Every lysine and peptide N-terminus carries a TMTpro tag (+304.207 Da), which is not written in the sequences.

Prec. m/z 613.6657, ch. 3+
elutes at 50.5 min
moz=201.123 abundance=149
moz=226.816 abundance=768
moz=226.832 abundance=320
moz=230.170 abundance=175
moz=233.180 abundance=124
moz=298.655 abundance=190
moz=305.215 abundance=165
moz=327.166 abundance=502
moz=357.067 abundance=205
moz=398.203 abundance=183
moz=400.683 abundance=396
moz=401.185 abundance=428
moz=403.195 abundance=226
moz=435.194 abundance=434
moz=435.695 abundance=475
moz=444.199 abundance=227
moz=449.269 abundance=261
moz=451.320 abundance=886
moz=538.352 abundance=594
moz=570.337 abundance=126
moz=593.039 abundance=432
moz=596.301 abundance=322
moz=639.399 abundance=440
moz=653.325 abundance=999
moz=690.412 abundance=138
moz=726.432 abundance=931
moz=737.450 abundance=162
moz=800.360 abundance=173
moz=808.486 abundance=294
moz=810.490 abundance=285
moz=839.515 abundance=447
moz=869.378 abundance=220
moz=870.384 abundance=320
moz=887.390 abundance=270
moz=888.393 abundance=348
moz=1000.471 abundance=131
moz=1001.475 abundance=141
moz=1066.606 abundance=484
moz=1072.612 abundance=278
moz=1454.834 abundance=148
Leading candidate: SGM[Oxidation]GM[Oxidation]SIISTSK - firm, 99%
Modifications: oxidation on M3 and oxidation on M5
Matched intensity: 44%
Bond coverage: 10 of 11
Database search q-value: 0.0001
Protein match: Small ribosomal subunit protein uS8 (rpsH, Q6MJ26)
Position in protein: 96-107
Taxon: Bdellovibrio bacteriovorus
Observed mass: 1837.975 Da
Peak annotations:
internal-SI: 201.123
tag ion: 305.215
b2: 449.269
y1: 451.320
y2: 538.352
b3: 596.301
y3: 639.399
b4: 653.325
y4: 726.432
b5: 800.360
y5: 839.515
b6-H2O: 869.378
b6: 887.390
b7: 1000.471
b7 M+1: 1001.475

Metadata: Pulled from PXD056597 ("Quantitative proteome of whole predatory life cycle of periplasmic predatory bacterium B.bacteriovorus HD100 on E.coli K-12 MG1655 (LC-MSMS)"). The sample was obtained from Bdellovibrio bacteriovorus HD100. Recorded for this sample: strain: HD100 and K-12 MG1655; material: cell pellet; genotype: wild type; medium: Ca/HEPES buffer. Proteins were proteolysed with trypsin. The instrument in this experiment was Orbitrap Fusion Lumos.